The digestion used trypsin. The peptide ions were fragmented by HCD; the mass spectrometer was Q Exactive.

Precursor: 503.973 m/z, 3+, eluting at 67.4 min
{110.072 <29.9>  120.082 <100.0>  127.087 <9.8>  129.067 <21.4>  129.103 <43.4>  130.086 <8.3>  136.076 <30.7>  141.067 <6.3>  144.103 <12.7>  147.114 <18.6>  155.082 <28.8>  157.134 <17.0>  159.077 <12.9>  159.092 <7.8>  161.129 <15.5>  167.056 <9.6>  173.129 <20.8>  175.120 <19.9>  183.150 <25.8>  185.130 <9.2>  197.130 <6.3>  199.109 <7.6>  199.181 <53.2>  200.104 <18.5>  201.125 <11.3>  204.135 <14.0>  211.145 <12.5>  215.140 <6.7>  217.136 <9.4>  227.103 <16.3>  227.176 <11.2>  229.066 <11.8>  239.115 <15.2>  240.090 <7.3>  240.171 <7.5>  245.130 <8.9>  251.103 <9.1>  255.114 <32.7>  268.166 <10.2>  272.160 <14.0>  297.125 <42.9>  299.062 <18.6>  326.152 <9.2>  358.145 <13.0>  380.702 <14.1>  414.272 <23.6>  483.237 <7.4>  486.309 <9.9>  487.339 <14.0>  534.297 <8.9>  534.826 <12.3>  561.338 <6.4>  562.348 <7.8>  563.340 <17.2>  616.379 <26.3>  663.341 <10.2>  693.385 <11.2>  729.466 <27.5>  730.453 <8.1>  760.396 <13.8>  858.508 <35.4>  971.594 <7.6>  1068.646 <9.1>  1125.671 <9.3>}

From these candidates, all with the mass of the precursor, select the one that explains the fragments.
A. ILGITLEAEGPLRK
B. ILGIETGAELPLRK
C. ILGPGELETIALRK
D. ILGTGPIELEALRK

It is D, ILGTGPIELEALRK.

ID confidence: 0.99
Peak annotations: 129.10 -> y1-18, 130.09 -> y1-17, 147.11 -> y1, 199.18 -> a2, 227.18 -> b2, 268.17 -> int GPI, 272.16 -> int LGT, 487.34 -> y4, 534.83 -> y9(2+), 563.34 -> y10(2+), 616.38 -> y5, 729.47 -> y6, 858.51 -> y7, 971.59 -> y8, 1068.65 -> y9, 1125.67 -> y10